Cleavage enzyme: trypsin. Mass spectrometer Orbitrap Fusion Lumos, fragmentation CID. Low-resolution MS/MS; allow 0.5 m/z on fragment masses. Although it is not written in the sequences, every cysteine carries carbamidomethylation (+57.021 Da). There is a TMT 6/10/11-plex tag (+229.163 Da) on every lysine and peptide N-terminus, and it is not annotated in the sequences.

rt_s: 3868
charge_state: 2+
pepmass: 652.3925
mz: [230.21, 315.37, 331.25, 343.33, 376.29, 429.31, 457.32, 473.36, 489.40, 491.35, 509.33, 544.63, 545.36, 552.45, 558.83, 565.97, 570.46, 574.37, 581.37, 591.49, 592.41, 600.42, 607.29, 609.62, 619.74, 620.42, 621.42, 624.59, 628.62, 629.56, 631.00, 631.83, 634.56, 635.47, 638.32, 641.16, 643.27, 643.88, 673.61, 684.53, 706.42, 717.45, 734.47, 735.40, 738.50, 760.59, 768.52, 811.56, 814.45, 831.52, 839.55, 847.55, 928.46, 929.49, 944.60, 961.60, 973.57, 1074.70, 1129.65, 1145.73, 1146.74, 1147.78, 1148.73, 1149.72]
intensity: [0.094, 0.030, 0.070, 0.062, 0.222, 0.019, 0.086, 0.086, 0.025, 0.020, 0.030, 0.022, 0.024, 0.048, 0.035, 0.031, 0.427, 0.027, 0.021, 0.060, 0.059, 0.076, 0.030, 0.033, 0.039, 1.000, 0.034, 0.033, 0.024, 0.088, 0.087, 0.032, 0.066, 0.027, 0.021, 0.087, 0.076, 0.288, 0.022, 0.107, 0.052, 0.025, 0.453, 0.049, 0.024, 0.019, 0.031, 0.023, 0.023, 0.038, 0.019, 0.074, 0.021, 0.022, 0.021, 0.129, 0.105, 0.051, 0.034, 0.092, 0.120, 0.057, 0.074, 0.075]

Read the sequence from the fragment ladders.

Precursor record: m/z 652.3925 | charge 2+ | neutral mass 1302.770 Da.

Reading the y ions from the C-terminus, with water plus a proton (19.018) as the start:
y1 376.29: +357.27 = K(+229.16)
y2 473.36: +97.07 = P
y3 570.46: +97.10 = P
y4 684.53: +114.07 = N
y5 847.55: +163.02 = Y
y6 961.60: +114.05 = N
End of the y ladder to MH+: 342.18 = L/I with the terminal +229.16

b series read N-terminus first; origin at a proton (1.007):
b1 343.33: +342.32 = L/I with the terminal +229.16
b2 457.32: +113.99 = N
b3 620.42: +163.10 = Y
b4 734.47: +114.05 = N
b5 831.52: +97.05 = P
Mass difference, last b ion to MH+ minus H2O: 454.25 = tentatively K(+229.16) + P, order unknown

The spectrum is assigned to LNYNPPK, calculated mass 1302.770 Da. The steps do not tell L from I, so the letters chosen there are not shown by the ladders.

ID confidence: 0.99
Assignments:
mz,ion
315.37,a1
343.33,b1
376.29,y1
429.31,a2
457.32,b2
473.36,y2
552.45,y3-H2O
570.46,y3
620.42,b3
621.42,b3 isotope
684.53,y4
706.42,a4
717.45,b4-NH3
734.47,b4
735.40,b4 isotope
814.45,b5-NH3
831.52,b5
847.55,y5
944.60,y6-NH3
961.60,y6